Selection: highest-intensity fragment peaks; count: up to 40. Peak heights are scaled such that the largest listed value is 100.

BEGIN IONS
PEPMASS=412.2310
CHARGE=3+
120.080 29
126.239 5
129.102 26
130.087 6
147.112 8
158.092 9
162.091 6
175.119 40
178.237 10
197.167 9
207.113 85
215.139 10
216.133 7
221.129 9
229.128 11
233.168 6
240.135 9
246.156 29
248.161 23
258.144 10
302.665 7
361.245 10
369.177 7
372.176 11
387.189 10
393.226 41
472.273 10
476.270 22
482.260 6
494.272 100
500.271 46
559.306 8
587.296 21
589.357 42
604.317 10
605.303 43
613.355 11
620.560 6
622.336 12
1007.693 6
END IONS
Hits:
#1 KEELLQTFAR [confident]
PTMs: none
Chemical formula: C55H91N15O17
Bond coverage: 8 of 9
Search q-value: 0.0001
Fragment ions: 120.08 [imm(F)] | 158.09 [y1-NH3] | 175.12 [y1] | 229.13 [y2-NH3] | 240.14 [b2-H2O] | 246.16 [y2] | 258.14 [b2] | 302.67 [y5-H2O 2+] | 369.18 [b3-H2O] | 372.18 [internal EEL] | 387.19 [b3] | 393.23 [y3] | 472.27 [a4] | 482.26 [b4-H2O] | 494.27 [y4] | 500.27 [b4] | 604.32 [y5-H2O] | 605.30 [y5-NH3] | 613.36 [b5] | 622.34 [y5]

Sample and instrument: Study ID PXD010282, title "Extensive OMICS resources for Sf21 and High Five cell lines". Species listed for the study: Spodoptera frugiperda and Trichoplusia ni. The sample: strain: High Five; material: cells; extract: tryptic peptides, high pH reversed-phase prefractionated; method: MaxQuant Andromeda peak list, HCD FTMS. The protease here was trypsin. Charge deconvolution was applied to those fragments whose charge was readable.